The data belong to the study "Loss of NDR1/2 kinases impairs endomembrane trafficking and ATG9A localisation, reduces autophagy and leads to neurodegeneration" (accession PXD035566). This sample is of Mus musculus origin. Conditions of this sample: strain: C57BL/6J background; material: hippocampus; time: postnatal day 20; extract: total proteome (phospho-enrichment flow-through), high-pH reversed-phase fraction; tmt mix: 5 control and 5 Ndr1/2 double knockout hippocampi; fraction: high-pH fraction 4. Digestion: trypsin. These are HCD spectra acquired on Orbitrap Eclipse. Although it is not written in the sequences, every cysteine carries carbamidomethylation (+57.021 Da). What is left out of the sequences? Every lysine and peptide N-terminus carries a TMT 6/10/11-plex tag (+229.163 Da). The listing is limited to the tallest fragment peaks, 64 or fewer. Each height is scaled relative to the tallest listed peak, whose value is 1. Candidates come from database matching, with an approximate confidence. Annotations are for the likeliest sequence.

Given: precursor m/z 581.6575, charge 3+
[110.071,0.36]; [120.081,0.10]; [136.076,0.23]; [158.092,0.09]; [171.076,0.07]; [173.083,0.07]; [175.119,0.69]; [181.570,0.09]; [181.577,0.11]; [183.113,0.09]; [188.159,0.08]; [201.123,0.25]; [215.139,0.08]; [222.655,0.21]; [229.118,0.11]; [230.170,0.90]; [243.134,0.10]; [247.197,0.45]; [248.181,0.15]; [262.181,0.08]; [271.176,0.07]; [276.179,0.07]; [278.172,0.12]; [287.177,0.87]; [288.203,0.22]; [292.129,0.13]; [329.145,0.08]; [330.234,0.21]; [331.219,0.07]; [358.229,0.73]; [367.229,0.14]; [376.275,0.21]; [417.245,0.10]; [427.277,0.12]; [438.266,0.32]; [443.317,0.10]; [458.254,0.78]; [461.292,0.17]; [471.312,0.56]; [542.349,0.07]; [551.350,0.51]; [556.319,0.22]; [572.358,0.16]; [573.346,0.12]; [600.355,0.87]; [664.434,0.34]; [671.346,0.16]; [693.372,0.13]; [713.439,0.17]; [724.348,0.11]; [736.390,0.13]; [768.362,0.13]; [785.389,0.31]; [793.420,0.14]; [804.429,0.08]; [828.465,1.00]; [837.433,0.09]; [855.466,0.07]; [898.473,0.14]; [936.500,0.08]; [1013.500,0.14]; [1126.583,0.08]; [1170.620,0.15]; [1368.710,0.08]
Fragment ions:
* 158.092 = y_1-17
* 175.119 = y_1
* 201.123 = internal LD-28
* 215.139 = internal LE-28
* 222.655 = y_3^2+
* 229.118 = internal LD
* 230.170 = whole tag
* 243.134 = internal LE
* 271.176 = y_2-17
* 278.172 = y_4-18^2+
* 287.177 = y_4^2+
* 288.203 = y_2
* 330.234 = a_1
* 358.229 = b_1
* 427.277 = y_3-17
* 443.317 = a_2
* 458.254 = y_7^2+
* 471.312 = b_2
* 556.319 = y_4-17
* 572.358 = a_3
* 573.346 = y_4
* 600.355 = b_3
* 671.346 = y_5-17
* 693.372 = y_11^2+
* 713.439 = b_4
* 785.389 = y_6-17
* 828.465 = b_5
* 898.473 = y_7-17
* 1013.500 = y_8-17
* 1126.583 = y_9-17
* 1170.620 = b_8
* 1368.710 = y_11-17
Leading candidate: QLELDLNDERLR
Reliability: near certain, 99%
Other possibilities: nothing close
Theoretical neutral mass: 1741.9526 Da | Precursor error: -1.1 ppm | Intensity explained: 67% | Cleavages seen: 9 of 11 | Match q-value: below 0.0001 | Protein: Unconventional myosin-Va (Myo5a, Q99104) | Position in protein: 1066-1077 | Taxon: Mus musculus